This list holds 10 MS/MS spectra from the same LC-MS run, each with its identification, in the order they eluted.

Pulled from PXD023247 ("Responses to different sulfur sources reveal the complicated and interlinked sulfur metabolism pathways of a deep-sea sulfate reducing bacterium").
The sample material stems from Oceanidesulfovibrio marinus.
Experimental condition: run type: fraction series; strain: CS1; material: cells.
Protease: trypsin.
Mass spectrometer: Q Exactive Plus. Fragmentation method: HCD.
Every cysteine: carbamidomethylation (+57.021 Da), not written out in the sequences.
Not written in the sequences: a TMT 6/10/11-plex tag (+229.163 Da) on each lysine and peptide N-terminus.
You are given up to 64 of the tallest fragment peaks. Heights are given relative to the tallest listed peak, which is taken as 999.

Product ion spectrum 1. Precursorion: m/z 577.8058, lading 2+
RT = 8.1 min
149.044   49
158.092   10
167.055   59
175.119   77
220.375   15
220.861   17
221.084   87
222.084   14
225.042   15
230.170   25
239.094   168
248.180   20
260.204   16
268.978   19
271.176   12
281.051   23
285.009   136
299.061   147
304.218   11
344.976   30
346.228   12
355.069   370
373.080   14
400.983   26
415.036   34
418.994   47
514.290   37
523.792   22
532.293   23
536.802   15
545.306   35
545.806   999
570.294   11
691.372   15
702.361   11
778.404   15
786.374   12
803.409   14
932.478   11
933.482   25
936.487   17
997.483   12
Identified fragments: 158.092 [y(1)-NH3], 175.119 [y(1)], 230.170 [tag ion], 271.176 [y(2)-NH3], 545.806 [parent-CH4SO^2+], 691.372 [y(6)], 702.361 [b(5)-CH4SO], 778.404 [y(7)], 803.409 [b(6)-CH4SO]
Sequences that fit:
1. M[+15.9949]SSSQTIR (prob. 90%)
Calculated mass: 1153.5964 Da
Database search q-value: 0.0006

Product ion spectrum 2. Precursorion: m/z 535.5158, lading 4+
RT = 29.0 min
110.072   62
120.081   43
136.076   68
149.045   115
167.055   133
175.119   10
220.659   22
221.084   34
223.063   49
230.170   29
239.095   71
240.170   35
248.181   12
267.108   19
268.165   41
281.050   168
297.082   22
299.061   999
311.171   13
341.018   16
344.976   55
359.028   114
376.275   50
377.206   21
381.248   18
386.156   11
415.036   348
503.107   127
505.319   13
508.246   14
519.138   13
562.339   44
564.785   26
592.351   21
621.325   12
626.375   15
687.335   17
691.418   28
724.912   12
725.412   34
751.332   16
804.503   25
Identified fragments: 110.072 [H immonium], 120.081 [F immonium], 136.076 [Y immonium], 230.170 [tag ion], 376.275 [y(1)], 377.206 [b(1)], 505.319 [y(2)], 508.246 [b(2)], 562.339 [y(3)], 564.785 [y(7)^2+], 621.325 [y(8)^2+], 687.335 [b(4)-CH4SO], 751.332 [b(4)]
Sequences that fit:
1. M[+15.9949]MQDFIHEHYGEK (prob. 85%)
Calculated mass: 2138.0331 Da
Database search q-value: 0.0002

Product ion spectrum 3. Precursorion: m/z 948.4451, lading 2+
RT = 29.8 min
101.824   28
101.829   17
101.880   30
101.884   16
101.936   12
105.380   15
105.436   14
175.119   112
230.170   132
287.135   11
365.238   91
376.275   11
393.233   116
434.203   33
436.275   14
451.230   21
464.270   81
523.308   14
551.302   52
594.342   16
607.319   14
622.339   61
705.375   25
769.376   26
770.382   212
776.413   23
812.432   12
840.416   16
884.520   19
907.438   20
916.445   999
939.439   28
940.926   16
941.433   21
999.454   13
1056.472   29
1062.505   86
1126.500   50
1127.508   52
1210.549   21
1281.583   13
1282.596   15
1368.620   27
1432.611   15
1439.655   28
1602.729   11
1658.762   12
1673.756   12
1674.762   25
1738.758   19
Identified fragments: 175.119 [y(1)], 230.170 [tag ion], 287.135 [y(2)-NH3], 365.238 [a(1)], 393.233 [b(1)], 434.203 [y(3)-NH3], 436.275 [a(2)], 451.230 [y(3)], 464.270 [b(2)], 523.308 [a(3)], 551.302 [b(3)], 594.342 [a(4)], 607.319 [y(5)], 622.339 [b(4)], 705.375 [b(5)-CH4SO], 769.376 [b(5)], 770.382 [y(6)], 776.413 [b(6)-CH4SO], 840.416 [b(6)], 916.445 [parent-CH4SO^2+], 939.439 [parent-H2O^2+], 999.454 [y(9)], 1056.472 [y(10)], 1062.505 [b(10)-CH4SO], 1126.500 [b(10)], 1127.508 [y(11)], 1210.549 [y(12)-CH4SO], 1281.583 [y(13)-CH4SO], 1282.596 [b(12)-CH4SO], 1368.620 [y(14)-CH4SO], 1432.611 [y(14)], 1439.655 [y(15)-CH4SO]
Sequences that fit:
1. YASAM[+15.9949]AGGGDYGVFER (prob. 99%)
Calculated mass: 1894.8723 Da
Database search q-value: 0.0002

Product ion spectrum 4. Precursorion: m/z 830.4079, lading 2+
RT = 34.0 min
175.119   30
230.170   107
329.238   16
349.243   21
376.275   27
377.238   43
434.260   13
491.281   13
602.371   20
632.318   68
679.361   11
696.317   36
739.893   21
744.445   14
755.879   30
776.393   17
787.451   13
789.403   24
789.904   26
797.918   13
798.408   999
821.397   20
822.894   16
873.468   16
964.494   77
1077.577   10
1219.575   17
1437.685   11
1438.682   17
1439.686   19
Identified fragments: 175.119 [y(1)], 230.170 [tag ion], 349.243 [a(1)], 377.238 [b(1)], 434.260 [b(2)], 491.281 [b(3)], 632.318 [y(5)-CH4SO], 679.361 [b(5)], 696.317 [y(5)], 798.408 [parent-CH4SO^2+], 821.397 [parent-H2O^2+], 964.494 [b(8)], 1077.577 [b(9)], 1219.575 [y(12)-CH4SO]
Sequences that fit:
1. FGGTSVADLTCM[+15.9949]R (prob. 99%)
Calculated mass: 1658.7959 Da
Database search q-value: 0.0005

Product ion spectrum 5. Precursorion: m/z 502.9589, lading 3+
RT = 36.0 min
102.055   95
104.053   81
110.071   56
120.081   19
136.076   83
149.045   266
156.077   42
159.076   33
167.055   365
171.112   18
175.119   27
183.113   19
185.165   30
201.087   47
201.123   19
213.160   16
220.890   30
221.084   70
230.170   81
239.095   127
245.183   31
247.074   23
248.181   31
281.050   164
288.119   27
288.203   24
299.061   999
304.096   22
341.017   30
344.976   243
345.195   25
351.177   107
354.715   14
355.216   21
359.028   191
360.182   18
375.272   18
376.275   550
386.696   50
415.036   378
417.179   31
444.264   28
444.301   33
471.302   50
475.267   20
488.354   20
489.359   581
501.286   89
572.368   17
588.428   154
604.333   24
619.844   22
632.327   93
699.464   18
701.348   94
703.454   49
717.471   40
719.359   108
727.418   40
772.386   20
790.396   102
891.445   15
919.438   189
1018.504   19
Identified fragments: 102.055 [E immonium], 104.053 [M immonium], 230.170 [tag ion], 245.183 [y(2)^2+], 288.119 [int(SAE)], 345.195 [b(1)], 376.275 [y(1)], 444.264 [b(2)], 489.359 [y(2)], 501.286 [b(3)], 588.428 [y(3)], 604.333 [a(4)], 632.327 [b(4)], 699.464 [y(4)-H2O], 701.348 [b(5)-H2O], 717.471 [y(4)], 719.359 [b(5)], 772.386 [b(6)-H2O], 790.396 [b(6)], 891.445 [a(7)], 919.438 [b(7)], 1018.504 [b(8)]
Sequences that fit:
1. DVGMSAEVLK (prob. 99%)
Calculated mass: 1505.8529 Da
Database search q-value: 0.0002

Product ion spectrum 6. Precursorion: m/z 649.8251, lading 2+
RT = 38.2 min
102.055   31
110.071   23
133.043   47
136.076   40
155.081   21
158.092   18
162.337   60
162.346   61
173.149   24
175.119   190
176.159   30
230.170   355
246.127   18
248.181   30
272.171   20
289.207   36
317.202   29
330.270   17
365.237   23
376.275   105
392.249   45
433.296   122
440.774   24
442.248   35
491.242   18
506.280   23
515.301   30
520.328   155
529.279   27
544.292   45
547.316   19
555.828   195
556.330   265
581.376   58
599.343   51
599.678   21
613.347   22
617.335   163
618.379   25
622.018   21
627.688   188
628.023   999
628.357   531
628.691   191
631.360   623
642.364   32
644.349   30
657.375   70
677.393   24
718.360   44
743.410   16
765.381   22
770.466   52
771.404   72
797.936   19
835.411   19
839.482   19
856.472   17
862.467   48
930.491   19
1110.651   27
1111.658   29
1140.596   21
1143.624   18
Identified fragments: 102.055 [E immonium], 158.092 [y(1)-NH3], 175.119 [y(1)], 230.170 [tag ion], 506.280 [b(2)], 765.381 [b(4)]
Sequences that fit:
1. EFQMIMDR (prob. 90%)
Calculated mass: 1297.6362 Da
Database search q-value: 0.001

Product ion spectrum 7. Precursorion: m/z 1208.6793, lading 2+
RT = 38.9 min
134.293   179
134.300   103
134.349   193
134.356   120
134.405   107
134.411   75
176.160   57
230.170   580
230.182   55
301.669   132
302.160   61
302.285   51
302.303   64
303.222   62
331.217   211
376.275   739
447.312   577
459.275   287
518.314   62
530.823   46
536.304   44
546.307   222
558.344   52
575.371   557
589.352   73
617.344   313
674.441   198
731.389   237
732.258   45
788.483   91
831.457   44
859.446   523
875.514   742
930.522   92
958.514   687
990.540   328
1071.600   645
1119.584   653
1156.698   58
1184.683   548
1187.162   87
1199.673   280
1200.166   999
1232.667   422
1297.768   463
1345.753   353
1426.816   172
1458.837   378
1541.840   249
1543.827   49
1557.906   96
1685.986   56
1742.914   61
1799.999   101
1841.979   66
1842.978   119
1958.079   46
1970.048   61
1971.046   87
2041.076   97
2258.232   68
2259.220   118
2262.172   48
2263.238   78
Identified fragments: 230.170 [tag ion], 303.222 [a(1)], 331.217 [b(1)], 376.275 [y(1)], 447.312 [y(2)], 459.275 [b(2)], 518.314 [a(3)], 546.307 [b(3)], 558.344 [y(3)-NH3], 575.371 [y(3)], 589.352 [a(4)], 617.344 [b(4)], 674.441 [y(4)], 731.389 [b(5)], 788.483 [y(5)], 831.457 [a(6)], 859.446 [b(6)], 875.514 [y(6)], 930.522 [a(7)], 958.514 [b(7)], 990.540 [y(7)], 1071.600 [b(8)], 1119.584 [y(8)], 1184.683 [b(9)], 1199.673 [parent-H2O^2+], 1200.166 [parent-NH3^2+], 1232.667 [y(9)], 1297.768 [b(10)], 1345.753 [y(10)], 1426.816 [b(11)], 1458.837 [y(11)], 1541.840 [b(12)], 1557.906 [y(12)], 1742.914 [b(14)], 1799.999 [y(14)], 1841.979 [b(15)], 1842.978 [b(15) iso1], 1958.079 [y(16)], 1970.048 [b(16)], 1971.046 [b(16) iso1], 2041.076 [b(17)]
Sequences that fit:
1. TQSANQVLLIEDSNVQAK (prob. 99%)
Calculated mass: 2415.3375 Da
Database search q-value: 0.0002

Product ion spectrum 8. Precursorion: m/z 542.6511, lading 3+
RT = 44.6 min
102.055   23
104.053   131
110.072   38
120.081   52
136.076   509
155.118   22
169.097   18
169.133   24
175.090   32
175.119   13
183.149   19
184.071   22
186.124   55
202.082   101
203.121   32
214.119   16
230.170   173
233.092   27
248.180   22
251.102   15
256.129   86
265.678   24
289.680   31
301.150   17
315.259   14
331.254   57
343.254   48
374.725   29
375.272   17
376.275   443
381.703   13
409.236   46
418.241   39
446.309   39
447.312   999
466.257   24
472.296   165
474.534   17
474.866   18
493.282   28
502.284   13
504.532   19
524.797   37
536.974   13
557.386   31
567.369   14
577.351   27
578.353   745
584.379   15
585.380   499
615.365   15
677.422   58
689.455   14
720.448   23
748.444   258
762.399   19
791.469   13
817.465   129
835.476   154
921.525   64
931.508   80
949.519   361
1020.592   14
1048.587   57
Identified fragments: 102.055 [E immonium], 104.053 [M immonium], 136.076 [Y immonium], 184.071 [int(SN-H2O)], 186.124 [int(NV-CO)], 202.082 [int(SN)], 214.119 [int(NV)], 230.170 [tag ion], 233.092 [int(YS-H2O)], 251.102 [int(YS)], 289.680 [y(3)^2+], 301.150 [int(SNV)], 315.259 [a(1)], 343.254 [b(1)], 376.275 [y(1)], 447.312 [y(2)], 472.296 [b(2)], 536.974 [parent-NH3^3+], 557.386 [a(3)], 567.369 [b(3)-H2O], 578.353 [y(3)], 585.380 [b(3)], 677.422 [y(4)], 720.448 [a(4)], 748.444 [b(4)], 791.469 [y(5)], 817.465 [b(5)-H2O], 835.476 [b(5)], 921.525 [a(6)], 931.508 [b(6)-H2O], 949.519 [b(6)], 1020.592 [a(7)], 1048.587 [b(7)]
Sequences that fit:
1. LELYSNVMAK (prob. 99%)
Calculated mass: 1624.9264 Da
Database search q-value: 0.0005

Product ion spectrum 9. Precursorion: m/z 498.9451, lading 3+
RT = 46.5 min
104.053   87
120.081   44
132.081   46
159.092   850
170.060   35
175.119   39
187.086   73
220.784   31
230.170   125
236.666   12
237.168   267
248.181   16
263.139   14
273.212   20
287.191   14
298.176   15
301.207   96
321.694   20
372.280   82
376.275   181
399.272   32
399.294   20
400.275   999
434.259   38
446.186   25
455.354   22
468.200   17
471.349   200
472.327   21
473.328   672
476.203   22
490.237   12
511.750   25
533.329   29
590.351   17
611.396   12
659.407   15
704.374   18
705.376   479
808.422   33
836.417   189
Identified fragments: 104.053 [M immonium], 120.081 [F immonium], 159.092 [W immonium], 230.170 [tag ion], 237.168 [y(2)^2+], 287.191 [b(1)], 321.694 [y(3)-NH3^2+], 376.275 [y(1)], 434.259 [b(2)], 473.328 [y(2)], 533.329 [b(3)], 590.351 [b(4)], 659.407 [y(3)], 705.376 [b(5)], 808.422 [a(6)], 836.417 [b(6)]
Sequences that fit:
1. GFVGDMWPK (prob. 99%)
Calculated mass: 1493.8107 Da
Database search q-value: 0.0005

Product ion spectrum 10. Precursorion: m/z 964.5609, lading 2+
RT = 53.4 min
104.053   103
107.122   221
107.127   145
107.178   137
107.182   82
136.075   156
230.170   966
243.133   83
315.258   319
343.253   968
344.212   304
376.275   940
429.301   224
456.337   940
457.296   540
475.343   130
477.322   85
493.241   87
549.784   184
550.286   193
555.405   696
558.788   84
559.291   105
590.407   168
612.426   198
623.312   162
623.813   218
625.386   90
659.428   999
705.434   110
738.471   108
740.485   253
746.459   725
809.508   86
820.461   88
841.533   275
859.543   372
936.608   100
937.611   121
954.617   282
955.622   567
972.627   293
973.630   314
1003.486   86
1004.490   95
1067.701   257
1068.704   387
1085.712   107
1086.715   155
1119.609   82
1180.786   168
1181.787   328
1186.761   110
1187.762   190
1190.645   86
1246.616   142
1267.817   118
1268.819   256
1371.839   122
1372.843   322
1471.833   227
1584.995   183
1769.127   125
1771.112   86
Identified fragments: 230.170 [tag ion], 344.212 [b(1)], 376.275 [y(1)], 429.301 [a(2)], 457.296 [b(2)], 477.322 [y(2)], 590.407 [y(3)], 625.386 [b(4)], 705.434 [y(4)], 738.471 [b(5)], 809.508 [b(6)], 820.461 [y(5)], 1119.609 [y(8)], 1190.645 [y(9)]
Sequences that fit:
1. NLPALAALDDDLTK (prob. 99%)
Calculated mass: 1927.1032 Da
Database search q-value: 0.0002